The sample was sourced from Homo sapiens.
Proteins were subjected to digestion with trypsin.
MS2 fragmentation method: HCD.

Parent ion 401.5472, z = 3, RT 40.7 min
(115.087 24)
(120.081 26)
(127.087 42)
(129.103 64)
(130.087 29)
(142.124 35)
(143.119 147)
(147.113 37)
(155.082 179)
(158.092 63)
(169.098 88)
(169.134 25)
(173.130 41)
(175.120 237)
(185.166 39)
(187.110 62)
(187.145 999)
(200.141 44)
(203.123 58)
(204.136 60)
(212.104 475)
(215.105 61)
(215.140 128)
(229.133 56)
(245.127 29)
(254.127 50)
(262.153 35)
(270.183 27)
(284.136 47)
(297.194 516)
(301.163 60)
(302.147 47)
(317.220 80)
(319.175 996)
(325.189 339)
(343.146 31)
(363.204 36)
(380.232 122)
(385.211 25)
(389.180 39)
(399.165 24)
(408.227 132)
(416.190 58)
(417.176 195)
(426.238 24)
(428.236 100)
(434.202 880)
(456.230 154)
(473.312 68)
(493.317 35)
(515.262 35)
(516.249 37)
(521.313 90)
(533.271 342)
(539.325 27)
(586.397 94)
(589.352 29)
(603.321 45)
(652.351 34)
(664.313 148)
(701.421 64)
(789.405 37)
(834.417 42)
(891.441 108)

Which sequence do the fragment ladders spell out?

The precursor is at m/z 401.5472, its charge is 3+, and its neutral mass is 1201.620 Da.

y ladder, read from the C-terminal end, beginning with water plus a proton (19.018):
y1 175.120: +156.102 = R
y2 262.153: +87.033 = S
y3 319.175: +57.022 = G
y4 434.202: +115.027 = maybe D
y5 533.271: +99.069 = V
y6 664.313: +131.042 = M
y8 834.417: +170.104 = tentatively A + V, or G + L/I, order unknown
y9 891.441: +57.024 = G
Final y -> MH+: 311.19 = unidentified residues

b-ion ladder, read starting at the N-terminus, from a single proton (1.007):
b2 215.140: +214.133 = tentatively L/I + T, order unknown
b(n) 426.238: +211.098 = tentatively N + P, order unknown
b(n) 539.325: +113.087 = L/I

The complement of y 891.441 lies 97.05 from b 215.140: P
The complement of y 834.417 lies 57.02 from b 426.238: G

Together the steps give {214.133}PGGLMV{115.027}GSR, with each open stretch written as its mass. I and L are not distinguished.

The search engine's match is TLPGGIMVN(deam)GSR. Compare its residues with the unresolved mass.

Gap 214.133 -> TL (214.132)
Gap 115.027 -> N(deam) (115.027)
Peptide mass: 1201.613 Da (calculated).

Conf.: 0.99
Ion assignments: 127.087 = int(PG-CO), 155.082 = int(PG), 158.092 = y(1)-NH3, 175.120 = y(1), 187.110 = int(VN(deam)-CO), 187.145 = a(2), 212.104 = int(PGG), 215.105 = int(VN(deam)), 215.140 = b(2), 245.127 = y(2)-NH3, 262.153 = y(2), 301.163 = y(3)-H2O, 302.147 = y(3)-NH3, 319.175 = y(3), 325.189 = int(LPGG), 408.227 = b(5)-H2O, 416.190 = y(4)-H2O, 417.176 = y(4)-NH3, 426.238 = b(5), 434.202 = y(4), 456.230 = int(PGGIM), 515.262 = y(5)-H2O, 516.249 = y(5)-NH3, 521.313 = b(6)-H2O, 533.271 = y(5), 539.325 = b(6), 652.351 = b(7)-H2O, 664.313 = y(6), 834.417 = y(8), 891.441 = y(9)